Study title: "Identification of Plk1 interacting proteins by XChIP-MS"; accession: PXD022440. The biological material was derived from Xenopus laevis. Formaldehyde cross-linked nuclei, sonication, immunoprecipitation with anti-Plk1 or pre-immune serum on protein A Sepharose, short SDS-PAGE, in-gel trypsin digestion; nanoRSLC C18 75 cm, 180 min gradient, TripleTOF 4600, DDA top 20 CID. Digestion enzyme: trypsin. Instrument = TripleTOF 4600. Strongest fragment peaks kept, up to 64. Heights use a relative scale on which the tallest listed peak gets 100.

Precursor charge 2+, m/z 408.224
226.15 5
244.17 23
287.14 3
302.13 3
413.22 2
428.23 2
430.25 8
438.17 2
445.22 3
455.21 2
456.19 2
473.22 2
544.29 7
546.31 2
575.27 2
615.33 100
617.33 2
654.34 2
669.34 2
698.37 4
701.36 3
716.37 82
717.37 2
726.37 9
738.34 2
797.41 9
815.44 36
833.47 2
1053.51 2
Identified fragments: 244.17 [y2 +PK], 430.25 [y3 +W], 544.29 [y4 +N], 615.33 [y5 +A], 716.37 [y6 +T], 669.34 [b6], 413.22 [y3-NH3], 698.37 [y6-H2O], 815.44 [p], 287.14 [internal TAN], 473.22 [internal TANW]
Potential peptides:
  VTANWPK, 0.99
Monoisotopic mass: 814.4337 Da; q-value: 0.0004; Observed mass: 814.433 Da; Order taken from the database: none